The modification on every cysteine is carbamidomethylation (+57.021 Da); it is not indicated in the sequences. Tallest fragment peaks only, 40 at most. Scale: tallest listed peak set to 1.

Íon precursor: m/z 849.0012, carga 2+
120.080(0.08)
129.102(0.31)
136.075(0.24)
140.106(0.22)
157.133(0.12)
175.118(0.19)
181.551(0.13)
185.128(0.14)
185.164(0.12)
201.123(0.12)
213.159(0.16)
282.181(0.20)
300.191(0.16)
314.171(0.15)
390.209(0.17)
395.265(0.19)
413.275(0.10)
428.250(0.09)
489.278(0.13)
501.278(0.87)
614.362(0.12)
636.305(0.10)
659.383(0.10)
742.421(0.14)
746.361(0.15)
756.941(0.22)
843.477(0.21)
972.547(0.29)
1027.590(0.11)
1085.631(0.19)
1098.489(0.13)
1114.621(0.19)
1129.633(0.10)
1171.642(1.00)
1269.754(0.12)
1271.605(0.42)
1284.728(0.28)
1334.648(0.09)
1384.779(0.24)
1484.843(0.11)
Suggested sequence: LVSLIGSK[Propionyl]TQIPTQR
Posterior probability: 0.90
Modified residues: propionylation on K8; Molecular formula: C75H133N21O23; Bond coverage: 10 of 14; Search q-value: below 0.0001; Protein: Proteasome subunit alpha type-1 (PSMA1, P25786); Organism: Homo sapiens
Ions assigned: 175.118 y1, 185.164 a2, 201.123 int SL, 213.159 b2, 282.181 b3-H2O, 300.191 b3, 395.265 b4-H2O, 413.275 b4, 501.278 y4, 614.362 y5, 742.421 y6, 1027.590 y8, 1114.621 y9, 1171.642 y10, 1284.728 y11, 1484.843 y13

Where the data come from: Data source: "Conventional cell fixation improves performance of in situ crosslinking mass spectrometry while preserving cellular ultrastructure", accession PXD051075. Species listed for the study: Escherichia coli and Homo sapiens. Conditions of this sample: strain: A549; material: cells; treatment: 4% formaldehyde fixation; dose: 1 mM labeling reagent; time: 30 min labeling; medium: Ham's F-12K with 10% FBS. For digestion, trypsin was used. Acquisition details: instrument Orbitrap Eclipse, fragmentation HCD.